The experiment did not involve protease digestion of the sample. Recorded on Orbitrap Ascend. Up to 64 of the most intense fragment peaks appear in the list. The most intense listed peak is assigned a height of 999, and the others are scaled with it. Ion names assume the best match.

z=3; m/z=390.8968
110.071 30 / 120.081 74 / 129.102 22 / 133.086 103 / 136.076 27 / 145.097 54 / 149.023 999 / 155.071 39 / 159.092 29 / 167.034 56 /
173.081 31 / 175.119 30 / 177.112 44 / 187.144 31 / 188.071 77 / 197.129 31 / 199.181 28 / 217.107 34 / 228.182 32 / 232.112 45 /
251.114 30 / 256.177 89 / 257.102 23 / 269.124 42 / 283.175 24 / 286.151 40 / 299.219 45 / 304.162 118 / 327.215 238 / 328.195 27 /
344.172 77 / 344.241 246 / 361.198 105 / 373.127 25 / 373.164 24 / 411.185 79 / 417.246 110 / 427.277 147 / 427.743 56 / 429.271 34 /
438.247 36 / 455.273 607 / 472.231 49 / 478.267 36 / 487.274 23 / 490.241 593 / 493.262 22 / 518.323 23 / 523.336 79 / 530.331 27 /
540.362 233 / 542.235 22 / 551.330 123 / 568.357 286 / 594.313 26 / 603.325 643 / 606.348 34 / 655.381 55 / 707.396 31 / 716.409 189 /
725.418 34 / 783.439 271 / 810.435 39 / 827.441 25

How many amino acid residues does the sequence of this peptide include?
It has 9 residues.

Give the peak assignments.
| m/z | ion |
|---|---|
| 120.081 | b(2)-NH3++ |
| 159.092 | W immonium |
| 228.182 | a(2) |
| 256.177 | b(2) |
| 286.151 | internal-ER |
| 299.219 | a(3) |
| 327.215 | b(3) |
| 344.172 | y(2)-NH3 |
| 361.198 | y(2) |
| 427.277 | a(4) |
| 438.247 | b(4)-NH3 |
| 455.273 | b(4) |
| 472.231 | y(3)-H2O |
| 490.241 | y(3) |
| 540.362 | a(5) |
| 551.330 | b(5)-NH3 |
| 568.357 | b(5) |
| 603.325 | y(4) |
| 716.409 | y(5) |
| 827.441 | y(6)-NH3 |

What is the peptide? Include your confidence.
- RVAQLLERW	99%

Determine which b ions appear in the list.
b2, b3, b4 and b5.